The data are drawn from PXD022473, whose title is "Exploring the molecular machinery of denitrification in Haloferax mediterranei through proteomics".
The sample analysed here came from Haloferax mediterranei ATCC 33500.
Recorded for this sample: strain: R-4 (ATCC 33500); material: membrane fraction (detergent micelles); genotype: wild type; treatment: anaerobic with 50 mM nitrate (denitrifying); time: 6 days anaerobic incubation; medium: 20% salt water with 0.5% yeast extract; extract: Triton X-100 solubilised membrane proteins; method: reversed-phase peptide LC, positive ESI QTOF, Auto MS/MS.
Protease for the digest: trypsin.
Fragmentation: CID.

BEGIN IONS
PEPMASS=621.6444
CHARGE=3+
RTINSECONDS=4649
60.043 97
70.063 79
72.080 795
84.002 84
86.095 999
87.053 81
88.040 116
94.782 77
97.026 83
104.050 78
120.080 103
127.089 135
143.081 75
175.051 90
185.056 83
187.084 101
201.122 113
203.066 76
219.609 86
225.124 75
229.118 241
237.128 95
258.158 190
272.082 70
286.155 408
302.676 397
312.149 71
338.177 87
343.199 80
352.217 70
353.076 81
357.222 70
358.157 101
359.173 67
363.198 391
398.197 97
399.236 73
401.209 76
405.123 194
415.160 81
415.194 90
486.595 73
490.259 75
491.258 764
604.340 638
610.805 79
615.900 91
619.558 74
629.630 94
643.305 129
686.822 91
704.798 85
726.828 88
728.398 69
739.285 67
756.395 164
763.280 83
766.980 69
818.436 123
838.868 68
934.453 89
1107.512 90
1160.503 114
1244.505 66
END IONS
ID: VWIDELSSDDVIQSTR - 0.99
Modifications: none; Chemical formula: C80H127N21O30; Intensity explained: 70%; Bond coverage: 9 of 15; Order not shown by the fragments: V1-W2, D4-E5, S7-D9, S14-R16
Annotation: immonium S (60.043), immonium V (72.080), immonium L/I (86.095), immonium D (88.040), int(SD-H2O) (185.056), int(LS) (201.122), int(SD) (203.066), int(ID) (229.118), y4-H2O^2 (237.128), a2 (258.158), b2 (286.155), y5^2 (302.676), y6-H2O^2 (343.199), int(IDE) (358.157), y3 (363.198), b3 (399.236), y7-NH3^2 (401.209), int(SSDD) (405.123), int(WID) (415.194), y4 (491.258), y5 (604.340), y11^2 (610.805), b5 (643.305), a6 (728.398), b6 (756.395), y7 (818.436), y10 (1107.512), b10 (1160.503)